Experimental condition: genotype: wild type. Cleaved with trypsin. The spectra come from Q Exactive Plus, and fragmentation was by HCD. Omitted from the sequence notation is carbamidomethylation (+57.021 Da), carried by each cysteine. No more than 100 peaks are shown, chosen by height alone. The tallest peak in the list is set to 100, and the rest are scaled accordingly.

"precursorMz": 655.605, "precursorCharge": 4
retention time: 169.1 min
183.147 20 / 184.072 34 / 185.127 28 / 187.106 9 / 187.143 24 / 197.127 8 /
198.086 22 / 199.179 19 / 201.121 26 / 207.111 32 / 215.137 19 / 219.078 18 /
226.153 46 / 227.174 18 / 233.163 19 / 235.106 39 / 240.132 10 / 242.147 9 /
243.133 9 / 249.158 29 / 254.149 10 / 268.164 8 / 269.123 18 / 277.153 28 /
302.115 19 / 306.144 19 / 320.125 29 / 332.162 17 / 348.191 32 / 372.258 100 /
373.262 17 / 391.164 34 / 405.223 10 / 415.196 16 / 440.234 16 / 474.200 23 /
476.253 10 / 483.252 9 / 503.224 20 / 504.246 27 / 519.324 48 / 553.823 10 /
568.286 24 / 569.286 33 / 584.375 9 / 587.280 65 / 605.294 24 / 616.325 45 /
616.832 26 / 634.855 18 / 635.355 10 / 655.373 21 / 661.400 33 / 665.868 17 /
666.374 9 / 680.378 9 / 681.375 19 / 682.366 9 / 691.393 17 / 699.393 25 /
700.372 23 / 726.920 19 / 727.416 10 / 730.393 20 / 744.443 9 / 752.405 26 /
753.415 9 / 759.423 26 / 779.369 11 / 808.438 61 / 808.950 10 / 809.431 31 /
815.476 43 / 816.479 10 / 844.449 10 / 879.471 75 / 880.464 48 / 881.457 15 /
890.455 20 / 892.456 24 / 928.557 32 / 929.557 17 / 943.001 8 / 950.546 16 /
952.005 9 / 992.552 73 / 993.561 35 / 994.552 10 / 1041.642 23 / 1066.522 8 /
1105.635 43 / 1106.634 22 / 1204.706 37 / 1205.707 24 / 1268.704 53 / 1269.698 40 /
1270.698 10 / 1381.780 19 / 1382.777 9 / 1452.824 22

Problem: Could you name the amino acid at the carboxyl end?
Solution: Residue: lysine (K).

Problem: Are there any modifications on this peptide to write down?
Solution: Modified: yes (oxidation on M3 and oxidation on M19).

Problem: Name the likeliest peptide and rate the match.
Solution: ATM[+15.9949]ALTLGGTAYAIYLLAM[+15.9949]AAFPKK
Confidence: 0.99

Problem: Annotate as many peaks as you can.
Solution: 302.115 is b_3-H2O, 306.144 is int(AYA), 320.125 is b_3, 332.162 is int(M[+15.9949]AL), 348.191 is int(YAI), 372.258 is y_3, 373.262 is y_3 isotope, 391.164 is b_4, 440.234 is y_8^2, 476.253 is a_5, 504.246 is b_5, 519.324 is y_4, 587.280 is b_6-H2O, 605.294 is b_6, 634.855 is y_11^2, 635.355 is y_11^2 isotope, 661.400 is y_6, 691.393 is y_12^2, 700.372 is b_7-H2O, 726.920 is y_13^2, 727.416 is y_13^2 isotope, 808.438 is y_7, 815.476 is y_8-CH4SO, 816.479 is y_8-CH4SO isotope, 879.471 is y_8, 928.557 is y_9-CH4SO, 929.557 is y_9-CH4SO isotope, 943.001 is y_18-NH3^2, 992.552 is y_9, 993.561 is y_9 isotope, 1041.642 is y_10-CH4SO, 1105.635 is y_10, 1106.634 is y_10 isotope, 1204.706 is y_11-CH4SO, 1205.707 is y_11-CH4SO isotope, 1268.704 is y_11, 1269.698 is y_11 isotope, 1270.698 is y_11 2nd isotope, 1381.780 is y_12, 1382.777 is y_12 isotope, 1452.824 is y_13

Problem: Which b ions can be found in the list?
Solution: b3, b4, b5 and b6.